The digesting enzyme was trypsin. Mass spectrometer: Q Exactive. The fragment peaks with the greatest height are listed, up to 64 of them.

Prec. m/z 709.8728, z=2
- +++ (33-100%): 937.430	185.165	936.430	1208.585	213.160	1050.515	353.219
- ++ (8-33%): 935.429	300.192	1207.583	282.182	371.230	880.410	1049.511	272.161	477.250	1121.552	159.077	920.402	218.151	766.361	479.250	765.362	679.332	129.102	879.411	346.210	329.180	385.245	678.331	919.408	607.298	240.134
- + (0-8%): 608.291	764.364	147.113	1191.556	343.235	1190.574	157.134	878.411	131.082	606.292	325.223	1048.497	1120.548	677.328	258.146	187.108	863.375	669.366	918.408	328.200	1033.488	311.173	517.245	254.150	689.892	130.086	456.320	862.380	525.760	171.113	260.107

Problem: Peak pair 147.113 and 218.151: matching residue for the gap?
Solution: The distance between the peaks is 71.038, which fits the residue mass of alanine (A), 71.037.

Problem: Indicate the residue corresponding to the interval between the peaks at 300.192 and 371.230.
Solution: Gap: 71.038 | Match: alanine (A) | Residue mass: 71.037

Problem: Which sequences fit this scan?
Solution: LVSAIGNSAEMQAK
Estimated confidence: secure

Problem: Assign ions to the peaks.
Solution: 129.10 [y1-H2O]; 130.09 [y1-NH3]; 147.11 [y1]; 185.17 [a2]; 213.16 [b2]; 218.15 [y2]; 240.13 [internal VSA-H2O]; 254.15 [internal SAI-H2O]; 258.15 [internal VSA]; 272.16 [internal SAI]; 282.18 [b3-H2O]; 300.19 [b3]; 328.20 [y3-H2O]; 329.18 [y3-NH3]; 343.24 [a4]; 346.21 [y3]; 353.22 [b4-H2O]; 371.23 [b4]; 477.25 [y4]; 606.29 [y5]; 677.33 [y6]; 764.36 [y7]; 878.41 [y8]; 918.41 [y9-NH3]; 935.43 [y9]